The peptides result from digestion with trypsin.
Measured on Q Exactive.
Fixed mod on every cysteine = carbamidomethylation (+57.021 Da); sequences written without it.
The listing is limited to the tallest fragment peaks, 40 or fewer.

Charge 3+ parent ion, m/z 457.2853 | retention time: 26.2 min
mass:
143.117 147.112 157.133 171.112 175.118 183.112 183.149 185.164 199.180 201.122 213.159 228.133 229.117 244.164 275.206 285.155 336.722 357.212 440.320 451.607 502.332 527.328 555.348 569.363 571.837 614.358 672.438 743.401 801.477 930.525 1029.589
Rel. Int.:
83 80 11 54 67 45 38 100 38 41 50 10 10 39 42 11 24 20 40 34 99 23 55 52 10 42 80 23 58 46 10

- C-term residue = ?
  Residue: lysine (K).

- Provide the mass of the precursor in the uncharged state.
  Multiplying (m/z − 1.00728) by 3 gives a neutral mass of 1368.834 Da.

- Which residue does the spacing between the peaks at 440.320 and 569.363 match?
  Spacing 129.043 -> glutamate (E), residue mass 129.043.

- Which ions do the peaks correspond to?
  [(185.164, "VL-CO internal"), (502.332, "y4"), (143.117, "GL-CO internal"), (672.438, "y6"), (147.112, "y1"), (801.477, "y7"), (171.112, "GL internal"), (569.363, "b5"), (213.159, "VL internal"), (930.525, "y8"), (275.206, "y2"), (201.122, "VE-CO internal"), (440.320, "b4"), (451.607, "prec-NH3(3+)"), (336.722, "y6(2+)"), (285.155, "GLN internal"), (229.117, "VE internal"), (1029.589, "y9"), (228.133, "LN internal"), (571.837, "y10(2+)")]

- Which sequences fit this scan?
  KVLVEEGLNIKK, 0.99